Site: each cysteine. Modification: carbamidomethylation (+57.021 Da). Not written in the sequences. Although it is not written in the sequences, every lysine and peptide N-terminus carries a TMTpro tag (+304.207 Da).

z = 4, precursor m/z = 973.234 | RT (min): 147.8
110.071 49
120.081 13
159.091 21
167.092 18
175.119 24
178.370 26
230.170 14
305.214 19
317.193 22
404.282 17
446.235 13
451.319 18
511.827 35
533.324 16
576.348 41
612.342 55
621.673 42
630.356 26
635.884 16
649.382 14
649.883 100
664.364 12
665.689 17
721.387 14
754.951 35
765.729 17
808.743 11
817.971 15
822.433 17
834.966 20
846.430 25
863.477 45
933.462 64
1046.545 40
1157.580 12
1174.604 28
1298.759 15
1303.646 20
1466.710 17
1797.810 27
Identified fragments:
- immonium H, 110.071
- immonium F, 120.081
- y1, 175.119
- whole tag, 305.214
- y3, 317.193
- y4, 446.235
- b4^2, 511.827
- b5^2, 576.348
- y6-H2O, 612.342
- b11^3, 621.673
- y6, 630.356
- b6^2, 649.883
- b8^2, 754.951
- b15^3, 765.729
- b16^3, 808.743
- b9^2, 834.966
- y8, 846.430
- b10^2, 863.477
- y9, 933.462
- y10, 1046.545
- y11-NH3, 1157.580
- y11, 1174.604
- b6, 1298.759
- y12, 1303.646
- y13, 1466.710
- y16, 1797.810
Putative IDs:
#1 AKVDEFPLCGHMVSDEYEQLSSEALEAAR [0.99]
PTMs: only the fixed ones; Molecular formula: C156[13C]14H267N39[15N]4O56S2; Monoisotopic mass: 3888.9159 Da; Matched intensity: 78%; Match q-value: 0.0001

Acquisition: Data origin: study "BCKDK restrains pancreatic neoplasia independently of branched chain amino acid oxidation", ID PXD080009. The specimen is from Mus musculus. Conditions of this sample: material: pancreas tissue; extract: phosphopeptide enrichment (Fe-NTA). For digestion, trypsin was used. Mass spectrometer: Orbitrap Fusion Lumos. Fragmentation method: HCD.